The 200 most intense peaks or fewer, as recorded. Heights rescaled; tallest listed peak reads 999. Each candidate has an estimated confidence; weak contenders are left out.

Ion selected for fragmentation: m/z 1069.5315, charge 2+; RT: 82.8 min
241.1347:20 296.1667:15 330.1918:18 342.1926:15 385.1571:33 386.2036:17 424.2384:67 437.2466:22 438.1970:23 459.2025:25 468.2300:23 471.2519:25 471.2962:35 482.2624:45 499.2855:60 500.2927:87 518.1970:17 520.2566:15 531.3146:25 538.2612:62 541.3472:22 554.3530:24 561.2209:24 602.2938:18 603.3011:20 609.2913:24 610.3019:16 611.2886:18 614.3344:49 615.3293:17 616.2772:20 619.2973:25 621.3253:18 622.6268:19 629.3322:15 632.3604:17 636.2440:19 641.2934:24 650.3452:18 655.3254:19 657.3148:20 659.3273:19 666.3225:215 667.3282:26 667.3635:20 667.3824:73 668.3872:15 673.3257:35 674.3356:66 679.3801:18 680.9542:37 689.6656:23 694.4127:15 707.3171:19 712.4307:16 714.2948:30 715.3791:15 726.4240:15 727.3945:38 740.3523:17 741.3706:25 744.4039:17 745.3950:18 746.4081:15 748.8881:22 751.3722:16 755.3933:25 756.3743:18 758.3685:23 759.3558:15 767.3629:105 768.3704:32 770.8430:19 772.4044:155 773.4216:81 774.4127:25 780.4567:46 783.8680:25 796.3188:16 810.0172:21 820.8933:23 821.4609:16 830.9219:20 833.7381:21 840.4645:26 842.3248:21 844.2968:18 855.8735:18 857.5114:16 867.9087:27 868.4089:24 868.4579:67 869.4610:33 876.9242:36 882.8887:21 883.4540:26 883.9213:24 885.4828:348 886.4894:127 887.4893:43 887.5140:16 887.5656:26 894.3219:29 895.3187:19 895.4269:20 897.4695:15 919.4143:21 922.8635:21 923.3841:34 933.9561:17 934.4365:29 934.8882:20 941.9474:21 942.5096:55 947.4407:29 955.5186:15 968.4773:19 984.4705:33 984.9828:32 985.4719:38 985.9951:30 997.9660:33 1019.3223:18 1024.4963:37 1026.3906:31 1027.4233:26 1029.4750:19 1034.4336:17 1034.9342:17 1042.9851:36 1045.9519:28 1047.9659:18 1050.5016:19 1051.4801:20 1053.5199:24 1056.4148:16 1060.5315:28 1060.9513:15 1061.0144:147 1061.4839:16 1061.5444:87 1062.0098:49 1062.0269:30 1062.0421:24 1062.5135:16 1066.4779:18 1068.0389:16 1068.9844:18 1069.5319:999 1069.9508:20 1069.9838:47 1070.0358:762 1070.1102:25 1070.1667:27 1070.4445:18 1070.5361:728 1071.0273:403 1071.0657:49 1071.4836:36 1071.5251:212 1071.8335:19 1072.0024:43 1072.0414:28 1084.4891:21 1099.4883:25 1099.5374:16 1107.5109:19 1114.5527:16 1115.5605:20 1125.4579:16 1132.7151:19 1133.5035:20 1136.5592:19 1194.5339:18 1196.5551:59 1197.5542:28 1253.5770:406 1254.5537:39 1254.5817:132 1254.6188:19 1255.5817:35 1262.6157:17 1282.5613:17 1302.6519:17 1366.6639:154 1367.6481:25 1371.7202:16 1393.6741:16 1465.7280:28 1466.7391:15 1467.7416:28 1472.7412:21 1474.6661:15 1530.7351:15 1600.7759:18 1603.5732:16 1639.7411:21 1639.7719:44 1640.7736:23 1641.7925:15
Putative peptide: GITNLC(+71.04)VIGGDGSLTGADTFR
Probability: 99%
Alternatives: none close
Elemental formula: C90H148N26O32S; Calculated mass: 2137.0474 Da; Precursor mass error: +0.5 ppm; Bonds covered: 13 of 20; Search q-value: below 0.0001; Protein match: ATP-dependent 6-phosphofructokinase, muscle type (PFKM, P08237); Position in protein: 109-129; Taxon: Homo sapiens; Neutral mass: 2137.048 Da
Peak assignments: 1069.53 precursor++, 1070.04 precursor++ iso1, 1253.58 y13, 885.48 b8, 666.32 y6, 772.40 b7, 1366.66 y14, 1061.01 precursor-NH3++, 1254.58 y13 iso1, 886.49 b8 iso1, 767.36 y7, 500.29 internal LC(+71.04)VI, 868.46 b8-NH3, 538.26 y4, 499.29 b5, 1196.56 y12, 942.51 b9, 482.26 b5-NH3, 1639.77 y16, 887.49 b8 iso2, 1024.50 y10, 876.92 y17++, 673.33 b6, 1255.58 y13 iso2, 869.46 b8-NH3 iso1, 984.47 y19++, 768.37 y7 iso1, 1060.53 precursor-H2O++, 1465.73 y15, 1197.55 y12 iso1, 667.33 y6 iso1, 609.29 y5, 1640.77 y16 iso1, 1472.74 b15, 1115.56 b11 iso1, 655.33 b6-H2O, 1600.78 b17, 386.20 b4, 744.40 a7, 933.96 y18++, 1114.55 b11, 520.26 y4-H2O, 1466.74 y15 iso1

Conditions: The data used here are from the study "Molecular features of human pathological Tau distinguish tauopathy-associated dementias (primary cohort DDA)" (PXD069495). Sample organism: Homo sapiens. Peptides were generated by digestion with trypsin. Spectrometer: timsTOF Pro.